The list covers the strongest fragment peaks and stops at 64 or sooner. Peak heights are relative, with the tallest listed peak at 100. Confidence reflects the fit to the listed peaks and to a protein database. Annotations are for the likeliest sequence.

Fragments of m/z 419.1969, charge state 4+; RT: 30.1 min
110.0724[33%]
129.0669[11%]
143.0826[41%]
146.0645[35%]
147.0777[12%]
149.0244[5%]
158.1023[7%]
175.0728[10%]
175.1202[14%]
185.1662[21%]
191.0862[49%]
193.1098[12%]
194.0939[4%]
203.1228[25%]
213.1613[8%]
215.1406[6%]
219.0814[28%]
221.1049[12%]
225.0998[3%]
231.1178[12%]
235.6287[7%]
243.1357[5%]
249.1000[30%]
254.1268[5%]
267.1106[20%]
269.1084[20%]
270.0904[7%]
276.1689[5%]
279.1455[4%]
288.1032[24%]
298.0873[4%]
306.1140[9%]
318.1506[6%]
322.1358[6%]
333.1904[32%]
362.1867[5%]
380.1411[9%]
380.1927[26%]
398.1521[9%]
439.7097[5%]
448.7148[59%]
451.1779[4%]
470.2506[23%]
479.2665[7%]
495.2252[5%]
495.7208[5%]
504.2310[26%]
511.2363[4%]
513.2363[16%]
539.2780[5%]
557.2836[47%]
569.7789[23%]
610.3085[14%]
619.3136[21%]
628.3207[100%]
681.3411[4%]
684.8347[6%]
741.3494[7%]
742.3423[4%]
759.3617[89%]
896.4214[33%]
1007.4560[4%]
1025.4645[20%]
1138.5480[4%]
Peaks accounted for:
mz,ion
175.1202,y1
276.1689,y2
333.1904,y3
470.2506,y4
235.6287,y4²⁺
557.2836,y5
279.1455,y5²⁺
628.3207,y6
759.3617,y7
896.4214,y8
448.7148,y8²⁺
1025.4645,y9
513.2363,y9²⁺
1138.5480,y10
569.7789,y10²⁺
380.1927,y10³⁺
619.3136,y11²⁺
684.8347,y12²⁺
219.0814,b2
306.1140,b3
539.2780,y5-H2O
610.3085,y6-H2O
741.3494,y7-H2O
742.3423,y7-NH3
439.7097,y8-H2O²⁺
1007.4560,y9-H2O
504.2310,y9-H2O²⁺
288.1032,b3-H2O
191.0862,a2
147.0777,internal-SS-CO
175.0728,internal-SS
185.1662,internal-VI-CO
203.1228,internal-MV-CO
213.1613,internal-VI
215.1406,internal-IE-CO
225.0998,internal-SH
231.1178,internal-MV
243.1357,internal-IE
249.1000,internal-EH-H2O
267.1106,internal-EH
269.1084,internal-HM
318.1506,internal-SMV
380.1411,internal-EHM-H2O
398.1521,internal-EHM
479.2665,internal-VIEH
511.2363,internal-IEHM
110.0724,imm H
First choice: MSSMVIEHMASHGTR, probability 0.99
Chemical formula: C67H112N22O22S3
Matched intensity: 85%
Cleavages seen: 13 of 14
Species: Homo sapiens
Observed mass: 1672.758 Da

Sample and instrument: The material is from Homo sapiens. Ion dissociation was performed by HCD.